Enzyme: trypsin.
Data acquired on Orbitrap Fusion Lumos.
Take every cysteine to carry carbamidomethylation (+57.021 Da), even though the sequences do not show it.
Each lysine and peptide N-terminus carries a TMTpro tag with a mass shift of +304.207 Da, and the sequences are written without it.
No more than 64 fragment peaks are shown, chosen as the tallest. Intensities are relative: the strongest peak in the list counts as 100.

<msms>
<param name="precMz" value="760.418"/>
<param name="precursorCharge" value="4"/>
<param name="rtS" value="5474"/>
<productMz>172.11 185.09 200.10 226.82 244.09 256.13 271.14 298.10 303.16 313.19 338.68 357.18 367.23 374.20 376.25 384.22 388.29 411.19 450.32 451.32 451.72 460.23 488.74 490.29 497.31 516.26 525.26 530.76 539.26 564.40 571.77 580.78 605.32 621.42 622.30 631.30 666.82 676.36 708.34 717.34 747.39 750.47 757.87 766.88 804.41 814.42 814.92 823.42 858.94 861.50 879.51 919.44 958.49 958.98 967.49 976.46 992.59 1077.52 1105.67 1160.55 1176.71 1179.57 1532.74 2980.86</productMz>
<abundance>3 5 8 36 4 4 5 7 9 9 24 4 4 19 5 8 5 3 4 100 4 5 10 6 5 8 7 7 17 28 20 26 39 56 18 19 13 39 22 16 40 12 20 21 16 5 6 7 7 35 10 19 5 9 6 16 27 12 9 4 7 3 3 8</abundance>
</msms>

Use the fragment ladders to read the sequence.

At charge 4+, a precursor m/z of 760.418 gives a neutral mass of 3037.643 Da.

The y ions, taken from the C-terminus, build up from water plus a proton (19.018):
y1 451.32: +432.30 = K(+304.21)
y2 564.40: +113.08 = L/I
y3 621.42: +57.02 = G
y4 750.47: +129.05 = E
y5 879.51: +129.04 = maybe E
y6 992.59: +113.08 = L/I
y7 1105.67: +113.08 = L/I
y8 1176.71: +71.04 = A
Difference between MH+ and the last y ion: 1861.94 = a gap of unknown composition

b ions in order from the N-terminus, measured from a proton (1.007):
b1 376.25: +375.24 = A with the terminal +304.21
b2 490.29: +114.04 = N
b3 605.32: +115.03 = D
b4 676.36: +71.04 = A
b5 747.39: +71.03 = A
b6 804.41: +57.02 = G
b7 919.44: +115.03 = D
b8 976.46: +57.02 = G
b9 1077.52: +101.06 = T

Across the two ladders, b 1077.52 to the complement of y 1176.71: 785.43 = a gap of unknown composition

Result: ANDAAGDGT[785.43 Da]ALL[129.04 Da]EGLK, incomplete where a mass is shown. L = Leu or Ile.

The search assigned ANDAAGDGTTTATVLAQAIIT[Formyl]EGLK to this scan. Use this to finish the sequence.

785.43 = TTATVLAQ (calculated 785.428)
129.04 = T[Formyl] (calculated 129.043)
The peptide's calculated mass is 3037.643 Da.

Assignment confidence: 0.90
Peak identities:
451.32 → y1
621.42 → y3
747.39 → b5
676.36 → b4
605.32 → b3
861.50 → y5-H2O
564.40 → y2
992.59 → y6
919.44 → b7
804.41 → b6
976.46 → b8
750.47 → y4
1077.52 → b9
879.51 → y5
313.19 → int(LAQ)
1105.67 → y7
384.22 → int(LAQA)
200.10 → int(AQ)
1176.71 → y8
490.29 → b2
376.25 → b1
271.14 → int(AQA)
1160.55 → b10-H2O
244.09 → int(AGD)
172.11 → int(AQ-CO)
1532.74 → b14-H2O